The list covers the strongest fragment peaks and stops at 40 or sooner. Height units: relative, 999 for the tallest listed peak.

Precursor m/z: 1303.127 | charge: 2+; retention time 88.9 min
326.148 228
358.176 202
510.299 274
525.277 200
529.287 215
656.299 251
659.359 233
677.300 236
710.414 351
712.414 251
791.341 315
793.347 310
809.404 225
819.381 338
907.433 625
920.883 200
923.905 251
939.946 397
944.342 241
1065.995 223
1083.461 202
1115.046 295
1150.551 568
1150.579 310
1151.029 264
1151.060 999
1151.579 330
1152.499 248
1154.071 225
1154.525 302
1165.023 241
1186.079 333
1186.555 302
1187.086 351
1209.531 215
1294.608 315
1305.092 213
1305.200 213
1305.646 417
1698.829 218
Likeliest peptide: AYAPSGNFVAC[Propionamide]GGLDNIC[Propionamide]SIYSLK
Reliability: 0.85
Not ruled out: none in contention
Matched intensity: 37% | Bonds covered: 7 of 23 | Protein match: Guanine nucleotide-binding protein G(I)/G(S)/G(T) subunit beta-2 (GNB2, P62879) | Position in protein: 104-127 | Organism: Homo sapiens | Stretches of unproven order: A1-Y2, P4-V9, A10-C11, G13-C18, S19-I20, Y21-K24
Fragment assignments:
  510.299 y4
  710.414 y6
  791.341 b8-NH3
  907.433 b9
  1150.551 y21^2+
  1151.060 y21^2+ 13C
  1152.499 b11
  1186.079 y22^2+
  1209.531 b12
  1294.608 prec-NH3^2+
  1698.829 y15

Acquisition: The biological material was derived from Homo sapiens. Experimental condition: material: cerebral cortex; clinical group: chronic traumatic encephalopathy; extract: sarkosyl-insoluble fraction. The peptides result from digestion with trypsin. Instrument of acquisition: timsTOF Pro.